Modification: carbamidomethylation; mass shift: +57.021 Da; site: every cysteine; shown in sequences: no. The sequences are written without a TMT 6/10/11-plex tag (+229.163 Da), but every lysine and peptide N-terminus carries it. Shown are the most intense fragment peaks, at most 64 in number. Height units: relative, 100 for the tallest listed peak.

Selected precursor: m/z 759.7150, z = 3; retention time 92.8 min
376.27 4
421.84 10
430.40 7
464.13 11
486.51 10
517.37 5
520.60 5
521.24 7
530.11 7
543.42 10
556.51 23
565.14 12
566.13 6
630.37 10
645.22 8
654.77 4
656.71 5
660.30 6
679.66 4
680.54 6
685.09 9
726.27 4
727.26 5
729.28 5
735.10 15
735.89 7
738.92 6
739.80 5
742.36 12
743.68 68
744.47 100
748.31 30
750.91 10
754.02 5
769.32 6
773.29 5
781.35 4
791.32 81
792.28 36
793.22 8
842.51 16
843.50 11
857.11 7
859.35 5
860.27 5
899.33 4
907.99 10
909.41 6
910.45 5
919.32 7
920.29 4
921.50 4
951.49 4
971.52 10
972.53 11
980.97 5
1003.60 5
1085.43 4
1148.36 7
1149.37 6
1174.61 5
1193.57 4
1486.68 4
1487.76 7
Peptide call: TSLVIVESADNQPETCER (confident)
Mods: only the fixed ones
Elemental formula: C91[13C]4H158N25[15N]O36S
Theoretical neutral mass: 2276.1157 Da
Backbone bonds with an ion: 9 of 17
Source protein: Ankyrin-2 (ANK2, Q01484)
Position in protein: 3844-3861
Residues whose order the peaks leave open: T1-V4, I5-V6, S8-A9, P13-E14, C16-R18
Marked peaks:
376.27 4 unassigned
421.84 10 b6++
430.40 7 unassigned
464.13 11 y3+
486.51 10 b7++
517.37 5 y8++
520.60 5 unassigned
521.24 7 unassigned
530.11 7 unassigned
543.42 10 unassigned
556.51 23 b9-H2O++
565.14 12 y4+
566.13 6 y4+ iso1
630.37 10 b4+
645.22 8 y11-NH3++ or y11-H2O++
654.77 4 unassigned
656.71 5 unassigned
660.30 6 unassigned
679.66 4 unassigned
680.54 6 unassigned
685.09 9 unassigned
726.27 4 unassigned
727.26 5 unassigned
729.28 5 unassigned
735.10 15 b12-H2O++
735.89 7 unassigned
738.92 6 unassigned
739.80 5 unassigned
742.36 12 unassigned
743.68 68 b12++
744.47 100 unassigned
748.31 30 unassigned
750.91 10 unassigned
754.02 5 unassigned
769.32 6 unassigned
773.29 5 y6-H2O+
781.35 4 unassigned
791.32 81 y6+
792.28 36 y6+ iso1
793.22 8 unassigned
842.51 16 b6+
843.50 11 b6+ iso1
857.11 7 b14++
859.35 5 unassigned
860.27 5 unassigned
899.33 4 unassigned
907.99 10 unassigned
909.41 6 unassigned
910.45 5 unassigned
919.32 7 y7+
920.29 4 y7+ iso1
921.50 4 unassigned
951.49 4 unassigned
971.52 10 b7+
972.53 11 unassigned
980.97 5 unassigned
1003.60 5 unassigned
1085.43 4 unassigned
1148.36 7 y9+
1149.37 6 y9+ iso1
1174.61 5 unassigned
1193.57 4 unassigned
1486.68 4 b12+
1487.76 7 unassigned

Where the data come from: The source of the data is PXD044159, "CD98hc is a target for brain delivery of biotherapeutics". Material from Homo sapiens was analysed. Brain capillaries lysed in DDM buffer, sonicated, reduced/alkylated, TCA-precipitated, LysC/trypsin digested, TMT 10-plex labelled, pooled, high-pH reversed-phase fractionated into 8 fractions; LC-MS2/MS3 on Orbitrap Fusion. The digest was prepared with trypsin. Peptides were fragmented with CID and the spectra were recorded on Orbitrap Fusion. The fragment scans are low resolution (about ±0.5 m/z).